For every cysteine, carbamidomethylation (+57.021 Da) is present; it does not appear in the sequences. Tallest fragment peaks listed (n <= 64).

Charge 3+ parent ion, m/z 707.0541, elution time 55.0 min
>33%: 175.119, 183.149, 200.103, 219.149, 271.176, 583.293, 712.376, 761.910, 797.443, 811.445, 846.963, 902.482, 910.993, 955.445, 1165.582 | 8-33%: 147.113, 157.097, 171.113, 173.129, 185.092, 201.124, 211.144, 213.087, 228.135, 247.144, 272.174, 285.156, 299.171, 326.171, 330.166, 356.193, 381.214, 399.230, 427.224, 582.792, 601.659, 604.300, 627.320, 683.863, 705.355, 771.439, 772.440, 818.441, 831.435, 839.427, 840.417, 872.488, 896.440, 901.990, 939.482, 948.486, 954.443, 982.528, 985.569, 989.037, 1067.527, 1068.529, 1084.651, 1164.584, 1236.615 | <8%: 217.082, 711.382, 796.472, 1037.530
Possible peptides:
* AAGVQAVVGIAQAADFATFRR (99%)
Mods: none
Monoisotopic mass: 2118.1334 Da
Matched intensity: 60%
Cleavages seen: 11 of 20
Protein: ABC transporter substrate-binding protein (FRAAL1144, Q0RRL1)
Position in protein: 218-238
Measured neutral mass: 2118.140 Da
Order not shown by the fragments: A11-D15, F16-R20
Ion assignments:
| m/z | ion |
|---|---|
| 157.097 | int(GV) |
| 171.113 | int(AV) |
| 175.119 | y1+ |
| 200.103 | b3+ |
| 228.135 | int(VQ) |
| 271.176 | a4+ |
| 285.156 | int(GVQ) |
| 299.171 | b4+ |
| 356.193 | int(AGVQ) |
| 583.293 | y10-NH3++ |
| 627.320 | y11++ |
| 683.863 | y12++ |
| 712.376 | y13++ |
| 761.910 | y14++ |
| 797.443 | y6+ |
| 811.445 | y15++ |
| 846.963 | y16++ |
| 901.990 | y17-H2O++ |
| 902.482 | y17-NH3++ |
| 910.993 | y17++ |
| 989.037 | y19++ |
| 1164.584 | y10-H2O+ |
| 1165.582 | y10-NH3+ |
| 1236.615 | y11-NH3+ |

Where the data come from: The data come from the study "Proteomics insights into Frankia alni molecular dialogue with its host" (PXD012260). The sample was obtained from Frankia alni ACN14a. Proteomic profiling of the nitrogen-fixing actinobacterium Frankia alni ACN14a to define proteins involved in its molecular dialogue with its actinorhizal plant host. Enzyme used for proteolysis: trypsin. Data acquired on Q Exactive.